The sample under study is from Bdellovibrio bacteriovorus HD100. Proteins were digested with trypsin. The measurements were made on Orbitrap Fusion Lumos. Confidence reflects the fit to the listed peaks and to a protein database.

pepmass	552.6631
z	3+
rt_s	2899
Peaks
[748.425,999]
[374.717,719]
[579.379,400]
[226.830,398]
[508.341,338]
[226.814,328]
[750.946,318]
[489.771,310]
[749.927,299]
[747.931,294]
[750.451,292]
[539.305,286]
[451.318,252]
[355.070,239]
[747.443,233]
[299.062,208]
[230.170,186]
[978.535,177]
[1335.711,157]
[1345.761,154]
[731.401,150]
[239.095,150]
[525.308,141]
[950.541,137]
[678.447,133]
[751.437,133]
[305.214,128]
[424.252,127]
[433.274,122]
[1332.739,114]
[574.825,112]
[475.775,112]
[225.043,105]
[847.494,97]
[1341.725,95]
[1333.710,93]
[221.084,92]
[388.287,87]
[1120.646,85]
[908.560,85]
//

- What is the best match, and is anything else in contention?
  {"(tmtpro)-RATDVMVAGK(tmtpro)": "confident"}

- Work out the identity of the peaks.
  305.214: whole tag, 374.717: b4²⁺, 424.252: b5²⁺, 451.318: y1, 489.771: b6²⁺, 508.341: y2, 539.305: b7²⁺, 574.825: b8²⁺, 579.379: y3, 678.447: y4, 731.401: b4-NH3, 748.425: b4, 847.494: b5, 908.560: y6, 950.541: a6, 978.535: b6

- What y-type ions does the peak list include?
  y1, y2, y3, y4 and y6.